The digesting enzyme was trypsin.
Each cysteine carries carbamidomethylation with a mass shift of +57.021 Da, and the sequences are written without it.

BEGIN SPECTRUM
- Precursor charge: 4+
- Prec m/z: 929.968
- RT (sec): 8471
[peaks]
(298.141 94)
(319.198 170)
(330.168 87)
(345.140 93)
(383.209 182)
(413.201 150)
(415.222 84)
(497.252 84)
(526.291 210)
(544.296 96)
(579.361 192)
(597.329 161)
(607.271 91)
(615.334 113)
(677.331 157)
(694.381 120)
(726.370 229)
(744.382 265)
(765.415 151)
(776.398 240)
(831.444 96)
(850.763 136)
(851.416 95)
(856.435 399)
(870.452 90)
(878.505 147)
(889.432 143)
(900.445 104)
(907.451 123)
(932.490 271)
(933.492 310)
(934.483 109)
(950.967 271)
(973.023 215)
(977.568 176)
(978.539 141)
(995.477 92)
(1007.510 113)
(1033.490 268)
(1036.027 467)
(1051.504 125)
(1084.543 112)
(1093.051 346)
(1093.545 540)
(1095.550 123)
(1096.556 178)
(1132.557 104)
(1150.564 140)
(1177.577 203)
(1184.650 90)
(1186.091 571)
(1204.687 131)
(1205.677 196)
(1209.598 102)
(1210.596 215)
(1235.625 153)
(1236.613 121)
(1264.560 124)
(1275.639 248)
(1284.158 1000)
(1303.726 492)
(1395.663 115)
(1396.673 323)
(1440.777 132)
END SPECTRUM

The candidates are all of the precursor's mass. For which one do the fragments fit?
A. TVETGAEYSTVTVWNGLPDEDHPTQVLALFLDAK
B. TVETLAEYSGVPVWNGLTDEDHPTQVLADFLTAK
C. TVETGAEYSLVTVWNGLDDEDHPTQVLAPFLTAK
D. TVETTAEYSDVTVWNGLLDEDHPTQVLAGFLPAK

The answer is B. Matched b and y ions: 1 for A, 25 for B, 7 for C and 2 for D.

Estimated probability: 99%
Assigned peaks: y(3)+ 319.20; y(5)+ 579.36; y(6)+ 694.38; y(7)+ 765.42; y(7)++ 383.21; y(8)+ 878.51; y(9)+ 977.57; y(12)+ 1303.73; y(13)+ 1440.78; y(16)++ 900.45; y(17)++ 950.97; y(18)++ 1007.51; y(19)++ 1036.03; y(20)++ 1093.05; y(21)++ 1186.09; y(22)++ 1235.63; y(23)++ 1284.16; y(23)+++ 856.44; b(3)+ 330.17; b(5)+ 544.30; b(6)+ 615.33; b(7)+ 744.38; b(8)+ 907.45; b(10)+ 1051.50; b(11)+ 1150.56; y(20)-NH3++ 1084.54; y(21)-NH3++ 1177.58; y(23)-NH3++ 1275.64; y(26)-H2O++ 1396.67; b(4)-H2O+ 413.20; b(5)-H2O+ 526.29; b(6)-H2O+ 597.33; b(7)-H2O+ 726.37; b(8)-H2O+ 889.43; b(10)-H2O+ 1033.49; b(11)-H2O+ 1132.56; int(ETLA) 415.22; int(PVWN) 497.25; y(20)++ isotope 1093.55